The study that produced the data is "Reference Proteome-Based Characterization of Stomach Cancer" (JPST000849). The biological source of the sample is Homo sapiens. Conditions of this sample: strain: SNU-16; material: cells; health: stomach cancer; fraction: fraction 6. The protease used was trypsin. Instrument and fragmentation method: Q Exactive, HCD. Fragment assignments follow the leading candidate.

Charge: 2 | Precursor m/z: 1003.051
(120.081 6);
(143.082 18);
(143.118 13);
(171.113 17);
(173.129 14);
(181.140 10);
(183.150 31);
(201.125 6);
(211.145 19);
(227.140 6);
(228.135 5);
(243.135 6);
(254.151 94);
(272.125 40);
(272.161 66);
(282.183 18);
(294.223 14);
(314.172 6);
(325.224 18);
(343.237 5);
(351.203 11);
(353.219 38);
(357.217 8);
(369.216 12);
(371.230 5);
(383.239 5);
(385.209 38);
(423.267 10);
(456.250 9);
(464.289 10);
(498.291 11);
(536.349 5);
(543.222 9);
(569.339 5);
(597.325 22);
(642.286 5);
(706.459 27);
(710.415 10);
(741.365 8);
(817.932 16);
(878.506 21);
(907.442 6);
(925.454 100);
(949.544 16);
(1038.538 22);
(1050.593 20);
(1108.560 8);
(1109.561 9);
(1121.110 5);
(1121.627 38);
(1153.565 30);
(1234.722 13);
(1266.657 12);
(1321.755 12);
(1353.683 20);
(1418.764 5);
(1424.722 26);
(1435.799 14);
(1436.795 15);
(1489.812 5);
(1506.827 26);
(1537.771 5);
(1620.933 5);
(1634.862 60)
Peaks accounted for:
* 383.239 = y3+
* 741.365 = y6+
* 925.454 = y8+
* 1038.538 = y9+
* 1153.565 = y10+
* 1266.657 = y11+
* 1353.683 = y12+
* 1424.722 = y13+
* 1634.862 = y15+
* 817.932 = y15++
* 171.113 = b2+
* 272.161 = b3+
* 371.230 = b4+
* 907.442 = y8-H2O+
* 254.151 = b3-H2O+
* 353.219 = b4-H2O+
* 949.544 = b10-H2O+
* 1489.812 = b15-H2O+
* 143.118 = a2+
* 343.237 = a4+
* 173.129 = internal-TV-CO
* 183.150 = internal-PI-CO
* 201.125 = internal-TV
* 211.145 = internal-PI
* 282.183 = internal-PIA
* 369.216 = internal-PIAS
* 543.222 = internal-PSGWD
* 597.325 = internal-PIASID
* 642.286 = internal-PSGWDV
Best candidate: GLTVPIASIDIPSGWDVEK[+8.0142] (90%)
Mods: a heavy SILAC label on K19; Chemical formula: C85[13C]6H145N19[15N]2O29; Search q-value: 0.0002; Protein's organism: Homo sapiens